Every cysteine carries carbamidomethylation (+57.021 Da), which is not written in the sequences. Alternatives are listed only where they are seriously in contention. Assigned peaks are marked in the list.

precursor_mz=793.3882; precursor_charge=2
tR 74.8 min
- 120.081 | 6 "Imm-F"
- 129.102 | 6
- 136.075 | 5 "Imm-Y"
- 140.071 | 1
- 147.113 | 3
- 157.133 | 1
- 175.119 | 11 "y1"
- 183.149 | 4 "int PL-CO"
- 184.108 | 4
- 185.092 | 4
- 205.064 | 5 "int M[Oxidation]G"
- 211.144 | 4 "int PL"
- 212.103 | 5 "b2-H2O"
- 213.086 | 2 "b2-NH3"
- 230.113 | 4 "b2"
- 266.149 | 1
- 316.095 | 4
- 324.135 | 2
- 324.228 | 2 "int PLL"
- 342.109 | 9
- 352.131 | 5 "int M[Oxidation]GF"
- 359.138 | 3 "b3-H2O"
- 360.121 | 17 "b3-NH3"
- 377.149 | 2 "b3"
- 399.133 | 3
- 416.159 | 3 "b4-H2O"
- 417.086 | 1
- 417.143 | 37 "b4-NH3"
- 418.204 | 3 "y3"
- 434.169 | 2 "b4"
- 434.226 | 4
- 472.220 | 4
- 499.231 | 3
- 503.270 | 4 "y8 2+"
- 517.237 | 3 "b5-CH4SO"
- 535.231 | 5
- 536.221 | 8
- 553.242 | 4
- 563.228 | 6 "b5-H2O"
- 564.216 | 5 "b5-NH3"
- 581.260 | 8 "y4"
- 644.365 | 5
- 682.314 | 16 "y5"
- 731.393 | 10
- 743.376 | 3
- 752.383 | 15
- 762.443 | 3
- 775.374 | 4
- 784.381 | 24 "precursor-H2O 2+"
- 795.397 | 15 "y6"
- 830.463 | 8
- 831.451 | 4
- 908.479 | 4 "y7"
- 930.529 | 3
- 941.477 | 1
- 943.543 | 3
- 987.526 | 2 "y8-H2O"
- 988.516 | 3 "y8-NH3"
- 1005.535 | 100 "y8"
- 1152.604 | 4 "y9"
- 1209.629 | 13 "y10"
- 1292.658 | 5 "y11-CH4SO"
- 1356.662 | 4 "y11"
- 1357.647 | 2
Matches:
1) QTM[Oxidation]GFPLLTYQDR 99%
Theoretical neutral mass: 1584.7606 Da
Matched intensity: 72%
Bonds covered: 10 of 12
Taxon: Homo sapiens
Stretches of unproven order: Q1-T2, Q11-D12

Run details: Sample: Homo sapiens. The sample: method: label-free. Protease used: trypsin. The spectra were recorded with HCD fragmentation.